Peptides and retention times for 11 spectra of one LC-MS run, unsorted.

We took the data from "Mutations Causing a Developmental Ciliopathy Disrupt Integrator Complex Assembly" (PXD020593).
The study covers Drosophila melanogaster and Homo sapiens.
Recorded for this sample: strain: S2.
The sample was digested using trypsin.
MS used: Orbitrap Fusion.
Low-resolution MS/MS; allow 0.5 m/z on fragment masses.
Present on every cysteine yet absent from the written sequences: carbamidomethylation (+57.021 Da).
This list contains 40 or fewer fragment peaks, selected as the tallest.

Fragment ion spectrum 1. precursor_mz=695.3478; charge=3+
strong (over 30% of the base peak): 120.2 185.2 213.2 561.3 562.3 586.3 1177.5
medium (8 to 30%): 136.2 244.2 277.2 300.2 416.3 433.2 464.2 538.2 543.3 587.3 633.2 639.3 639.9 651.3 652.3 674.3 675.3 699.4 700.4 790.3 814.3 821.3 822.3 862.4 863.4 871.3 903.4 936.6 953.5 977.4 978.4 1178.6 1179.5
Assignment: GHTELIYGFNMFLPPGYK
Estimated confidence: near certain, 99%
Not ruled out: none
Peaks accounted for:
| m/z | ion |
|---|---|
| 120.2 | imm(F) |
| 136.2 | imm(Y) |
| 213.2 | b4++ |
| 464.2 | y4 |
| 538.2 | b5 |
| 543.3 | y5-H2O |
| 561.3 | y5 |
| 562.3 | y5 isotope |
| 633.2 | b6-H2O |
| 651.3 | b6 |
| 652.3 | b6 isotope |
| 674.3 | y6 |
| 675.3 | y6 isotope |
| 814.3 | b7 |
| 821.3 | y7 |
| 822.3 | y7 isotope |
| 871.3 | b8 |
| 936.6 | y16-H2O++ |
RT (min): 31.5

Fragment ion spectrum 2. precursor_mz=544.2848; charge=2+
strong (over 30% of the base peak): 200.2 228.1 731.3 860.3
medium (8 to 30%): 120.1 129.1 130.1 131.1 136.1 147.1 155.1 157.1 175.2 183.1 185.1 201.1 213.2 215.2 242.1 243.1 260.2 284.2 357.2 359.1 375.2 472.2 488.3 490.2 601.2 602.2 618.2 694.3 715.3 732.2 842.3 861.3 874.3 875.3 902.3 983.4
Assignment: NLELQDDLK
Estimated confidence: near certain, 99%
Not ruled out: none
Peaks accounted for:
| m/z | ion |
|---|---|
| 129.1 | y1-H2O |
| 147.1 | y1 |
| 200.2 | a2 |
| 228.1 | b2 |
| 242.1 | y2-H2O |
| 260.2 | y2 |
| 357.2 | b3 |
| 375.2 | y3 |
| 472.2 | y4-H2O |
| 490.2 | y4 |
| 601.2 | y5-NH3 |
| 618.2 | y5 |
| 731.3 | y6 |
| 732.2 | y6 isotope |
| 860.3 | y7 |
| 861.3 | y7 isotope |
RT (min): 19.6

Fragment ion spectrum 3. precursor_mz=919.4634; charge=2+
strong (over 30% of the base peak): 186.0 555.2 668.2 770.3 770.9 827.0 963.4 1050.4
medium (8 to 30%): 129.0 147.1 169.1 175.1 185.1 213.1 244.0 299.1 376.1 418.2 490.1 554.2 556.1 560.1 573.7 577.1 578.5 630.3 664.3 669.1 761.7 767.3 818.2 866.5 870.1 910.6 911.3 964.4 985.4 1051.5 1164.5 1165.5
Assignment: GQLPDYNSPVVLHNER
Estimated confidence: near certain, 99%
Not ruled out: none
Peaks accounted for:
| m/z | ion |
|---|---|
| 169.1 | b2-NH3 |
| 175.1 | y1 |
| 186.0 | b2 |
| 299.1 | b3 |
| 418.2 | y3 |
| 555.2 | y4 |
| 556.1 | y4 isotope |
| 573.7 | y10-H2O++ |
| 664.3 | y11++ |
| 668.2 | y5 |
| 669.1 | y5 isotope |
| 767.3 | y6 |
| 770.9 | y13++ |
| 827.0 | y14++ |
| 866.5 | y7 |
| 910.6 | precursor-H2O++ |
| 963.4 | y8 |
| 964.4 | y8 isotope |
| 1050.4 | y9 |
| 1051.5 | y9 isotope |
| 1164.5 | y10 |
| 1165.5 | y10 isotope |
RT (min): 19.1

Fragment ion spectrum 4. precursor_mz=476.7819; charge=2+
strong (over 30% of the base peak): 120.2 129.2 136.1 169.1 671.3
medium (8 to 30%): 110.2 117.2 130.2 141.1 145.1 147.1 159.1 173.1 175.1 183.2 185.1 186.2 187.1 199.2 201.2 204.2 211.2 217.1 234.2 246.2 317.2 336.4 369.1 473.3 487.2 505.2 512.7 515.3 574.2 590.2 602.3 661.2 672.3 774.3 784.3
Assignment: APIPTLNAR
Estimated confidence: near certain, 99%
Not ruled out: none
Peaks accounted for:
| m/z | ion |
|---|---|
| 141.1 | a2 |
| 169.1 | b2 |
| 175.1 | y1 |
| 246.2 | y2 |
| 336.4 | y6++ |
| 473.3 | y4 |
| 574.2 | y5 |
| 671.3 | y6 |
| 672.3 | y6 isotope |
RT (min): 17.6

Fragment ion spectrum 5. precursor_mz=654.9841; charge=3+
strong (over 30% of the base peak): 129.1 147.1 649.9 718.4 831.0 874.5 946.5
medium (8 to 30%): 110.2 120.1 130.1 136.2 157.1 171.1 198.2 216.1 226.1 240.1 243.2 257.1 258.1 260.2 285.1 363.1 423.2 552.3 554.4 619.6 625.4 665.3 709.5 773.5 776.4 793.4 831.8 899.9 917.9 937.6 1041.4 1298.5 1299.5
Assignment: AGSSPQHPCTFQLEYLK
Estimated confidence: near certain, 99%
Not ruled out: none
Peaks accounted for:
| m/z | ion |
|---|---|
| 120.1 | imm(F) |
| 129.1 | b2 |
| 136.2 | imm(Y) |
| 147.1 | y1 |
| 216.1 | b3 |
| 243.2 | y2-NH3 |
| 260.2 | y2 |
| 285.1 | b4-H2O |
| 423.2 | y3 |
| 552.3 | y4 |
| 554.4 | y13+++ |
| 649.9 | b12++ or y10++ |
| 665.3 | y5 |
| 709.5 | y11-H2O++ |
| 718.4 | y11++ |
| 773.5 | y12-H2O++ |
| 776.4 | y6-NH3 |
| 793.4 | y6 |
| 831.0 | y13++ |
| 874.5 | y14++ |
| 899.9 | b16-H2O++ |
| 917.9 | y15++ |
| 937.6 | y16-H2O++ |
| 946.5 | y16++ |
| 1041.4 | y8 |
| 1298.5 | b12 or y10 |
RT (min): 20.4

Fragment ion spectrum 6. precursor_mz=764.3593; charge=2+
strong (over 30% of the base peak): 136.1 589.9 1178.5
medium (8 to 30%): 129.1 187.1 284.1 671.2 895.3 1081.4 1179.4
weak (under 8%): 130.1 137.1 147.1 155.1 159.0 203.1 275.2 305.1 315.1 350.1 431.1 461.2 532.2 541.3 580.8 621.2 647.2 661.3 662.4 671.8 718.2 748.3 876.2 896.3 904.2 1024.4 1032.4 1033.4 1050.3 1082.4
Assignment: DAYPGEFSEAWKK
Estimated confidence: near certain, 99%
Not ruled out: none
Peaks accounted for:
| m/z | ion |
|---|---|
| 129.1 | y1-H2O |
| 136.1 | imm(Y) |
| 147.1 | y1 |
| 187.1 | b2 |
| 275.2 | y2 |
| 350.1 | b3 |
| 461.2 | y3 |
| 532.2 | y4 |
| 541.3 | y9++ |
| 589.9 | y10++ |
| 661.3 | y5 |
| 671.2 | y11++ |
| 748.3 | y6 |
| 895.3 | y7 |
| 896.3 | y7 isotope |
| 1024.4 | y8 |
| 1050.3 | b10-NH3 |
| 1081.4 | y9 |
| 1082.4 | y9 isotope |
| 1178.5 | y10 |
| 1179.4 | y10 isotope |
RT (min): 20.2

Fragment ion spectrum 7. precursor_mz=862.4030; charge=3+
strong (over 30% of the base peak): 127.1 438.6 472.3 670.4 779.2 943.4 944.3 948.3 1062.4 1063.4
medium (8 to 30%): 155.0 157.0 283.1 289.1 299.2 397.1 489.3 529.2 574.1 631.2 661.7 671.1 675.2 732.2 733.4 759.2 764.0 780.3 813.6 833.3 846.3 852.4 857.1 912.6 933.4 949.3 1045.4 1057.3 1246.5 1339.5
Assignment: RSASTATGTDNPSPANNPSQAAAEGGR
Estimated confidence: near certain, 99%
Not ruled out: none
Peaks accounted for:
| m/z | ion |
|---|---|
| 157.0 | y1-H2O |
| 289.1 | y3 |
| 472.3 | y10++ |
| 489.3 | y5 |
| 529.2 | y11++ |
| 574.1 | b6 |
| 631.2 | y7 |
| 661.7 | y14-NH3++ or y14-H2O++ |
| 670.4 | y14++ |
| 675.2 | b7 |
| 732.2 | b8 |
| 759.2 | y8 |
| 833.3 | b9 |
| 846.3 | y9 |
| 943.4 | y10 |
| 944.3 | y10 isotope |
| 948.3 | b10 |
| 949.3 | b10 isotope |
| 1045.4 | b11-NH3 |
| 1057.3 | y11 |
| 1062.4 | b11 |
| 1063.4 | b11 isotope |
| 1246.5 | b13 |
| 1339.5 | y14 |
RT (min): 11.6

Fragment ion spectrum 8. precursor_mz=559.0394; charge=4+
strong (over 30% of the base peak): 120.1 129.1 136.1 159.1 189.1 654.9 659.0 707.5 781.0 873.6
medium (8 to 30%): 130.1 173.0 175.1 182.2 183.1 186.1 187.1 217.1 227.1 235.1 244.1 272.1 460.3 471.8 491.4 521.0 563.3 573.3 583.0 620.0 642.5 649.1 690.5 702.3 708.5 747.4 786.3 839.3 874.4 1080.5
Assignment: DGVSEGQFPHVLQHELTAIR
Estimated confidence: near certain, 99%
Not ruled out: none
Peaks accounted for:
| m/z | ion |
|---|---|
| 120.1 | imm(F) |
| 173.0 | b2 |
| 175.1 | y1 |
| 244.1 | a3 |
| 272.1 | b3 |
| 460.3 | y4 |
| 521.0 | y13+++ |
| 573.3 | y5 |
| 654.9 | y17+++ |
| 659.0 | y11++ |
| 702.3 | y6 |
| 707.5 | y12++ |
| 781.0 | y13++ |
| 839.3 | y7 |
| 873.6 | y15++ |
| 1080.5 | y9 |
RT (min): 25.3

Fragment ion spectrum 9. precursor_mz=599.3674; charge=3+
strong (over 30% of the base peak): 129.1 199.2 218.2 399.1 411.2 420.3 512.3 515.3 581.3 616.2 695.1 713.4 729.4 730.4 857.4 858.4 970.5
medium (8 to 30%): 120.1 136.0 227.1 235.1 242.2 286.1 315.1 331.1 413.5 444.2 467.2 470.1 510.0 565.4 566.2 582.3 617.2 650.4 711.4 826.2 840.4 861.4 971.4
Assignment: IIDGINSLLQLTALLAK
Estimated confidence: near certain, 99%
Not ruled out: none
Peaks accounted for:
| m/z | ion |
|---|---|
| 129.1 | y1-H2O |
| 199.2 | a2 |
| 218.2 | y2 |
| 227.1 | b2 |
| 331.1 | y3 |
| 399.1 | b4 |
| 413.5 | b8++ |
| 444.2 | y4 |
| 470.1 | b9++ |
| 512.3 | b5 |
| 515.3 | y5 |
| 616.2 | y6 |
| 617.2 | y6 isotope |
| 711.4 | y7-H2O |
| 713.4 | b7 |
| 729.4 | y7 |
| 730.4 | y7 isotope |
| 826.2 | b8 |
| 840.4 | y8-NH3 |
| 857.4 | y8 |
| 858.4 | y8 isotope |
| 970.5 | y9 |
| 971.4 | y9 isotope |
RT (min): 43.1

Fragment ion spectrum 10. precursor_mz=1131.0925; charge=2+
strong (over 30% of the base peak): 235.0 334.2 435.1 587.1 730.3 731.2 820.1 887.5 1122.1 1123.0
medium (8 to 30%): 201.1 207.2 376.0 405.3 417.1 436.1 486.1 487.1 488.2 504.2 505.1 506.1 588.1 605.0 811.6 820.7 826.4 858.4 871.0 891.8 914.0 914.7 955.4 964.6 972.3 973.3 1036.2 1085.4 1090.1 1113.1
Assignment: SFVTSTPAANSLINKPQEQTK
Estimated confidence: near certain, 99%
Not ruled out: none
Peaks accounted for:
| m/z | ion |
|---|---|
| 235.0 | b2 |
| 334.2 | b3 |
| 376.0 | y3 |
| 417.1 | b4-H2O |
| 435.1 | b4 |
| 436.1 | b4 isotope |
| 488.2 | y4-NH3 |
| 504.2 | b5-H2O |
| 505.1 | y4 |
| 730.3 | y6 |
| 731.2 | y6 isotope |
| 820.1 | y15++ |
| 858.4 | y7 |
| 914.0 | y17++ |
| 955.4 | y8-NH3 or y18-H2O++ |
| 964.6 | y18++ |
| 972.3 | y8 |
| 1085.4 | y9 |
| 1122.1 | precursor-H2O++ |
RT (min): 19.4

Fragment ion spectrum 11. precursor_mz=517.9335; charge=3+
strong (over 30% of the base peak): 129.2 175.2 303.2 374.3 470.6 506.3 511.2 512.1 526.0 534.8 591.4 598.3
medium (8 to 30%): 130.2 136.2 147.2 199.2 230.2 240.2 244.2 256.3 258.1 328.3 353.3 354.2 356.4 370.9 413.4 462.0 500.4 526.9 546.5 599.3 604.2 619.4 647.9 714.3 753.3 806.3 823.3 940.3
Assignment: QELLQDNLSHAQR
Estimated confidence: near certain, 99%
Not ruled out: none
Peaks accounted for:
| m/z | ion |
|---|---|
| 175.2 | y1 |
| 230.2 | a2 |
| 240.2 | b2-H2O |
| 256.3 | y4++ |
| 258.1 | b2 |
| 303.2 | y2 |
| 353.3 | b3-H2O |
| 354.2 | b3-NH3 |
| 356.4 | y6++ |
| 374.3 | y3 |
| 413.4 | y7++ |
| 470.6 | y8++ |
| 511.2 | y4 |
| 512.1 | precursor-H2O+++ |
| 534.8 | y9++ |
| 591.4 | y10++ |
| 598.3 | y5 |
| 599.3 | y5 isotope |
| 647.9 | y11++ |
| 940.3 | y8 |
RT (min): 15.2